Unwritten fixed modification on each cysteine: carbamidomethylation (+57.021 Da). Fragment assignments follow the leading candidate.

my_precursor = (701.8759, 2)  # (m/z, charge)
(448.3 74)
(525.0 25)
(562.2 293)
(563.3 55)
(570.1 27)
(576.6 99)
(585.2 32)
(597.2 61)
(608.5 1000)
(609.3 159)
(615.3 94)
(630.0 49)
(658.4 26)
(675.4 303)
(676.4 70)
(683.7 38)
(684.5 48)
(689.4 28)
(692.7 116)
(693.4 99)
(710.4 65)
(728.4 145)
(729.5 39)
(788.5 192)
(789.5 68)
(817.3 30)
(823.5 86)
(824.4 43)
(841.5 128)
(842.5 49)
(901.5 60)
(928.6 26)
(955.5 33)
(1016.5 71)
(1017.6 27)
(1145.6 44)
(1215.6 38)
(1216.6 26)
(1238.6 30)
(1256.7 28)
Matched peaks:
448.3,y4
562.2,y5 +N
675.4,y6 +L
788.5,y7 +L
901.5,y8 +L
1016.5,y9 +D
1145.6,y10 +E
630.0,y11++ +I
615.3,b6
728.4,b7 +L
841.5,b8 +L
955.5,b9 +N
1256.7,b12 +DSV
658.4,y6-NH3
597.2,b6-H2O
710.4,b7-H2O
823.5,b8-H2O
1238.6,b12-H2O
692.7,parent-H2O++
563.3,y5 isotope
676.4,y6 isotope
729.5,b7 isotope
789.5,y7 isotope
842.5,b8 isotope
1017.6,y9 isotope
Top hit: GSIEDLLLNDSVK (99%)
Molecular formula: C60H103N15O23
Precursor mass error: +1.5 ppm
Matched intensity: 56%
Bonds covered: 9 of 12
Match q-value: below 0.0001
Observed mass: 1401.737 Da

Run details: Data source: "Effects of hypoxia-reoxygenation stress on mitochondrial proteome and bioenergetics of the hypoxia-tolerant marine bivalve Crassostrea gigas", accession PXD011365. The sample is from Magallana gigas. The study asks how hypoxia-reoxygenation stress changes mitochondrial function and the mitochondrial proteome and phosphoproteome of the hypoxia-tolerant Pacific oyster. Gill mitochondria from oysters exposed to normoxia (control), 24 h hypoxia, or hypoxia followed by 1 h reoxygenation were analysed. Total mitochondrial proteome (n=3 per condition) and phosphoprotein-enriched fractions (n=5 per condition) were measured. The sample: material: gill mitochondria; extract: phosphoprotein-enriched mitochondrial proteins. Digestion was done with trypsin. Expect fragment mass errors of up to 0.5 m/z.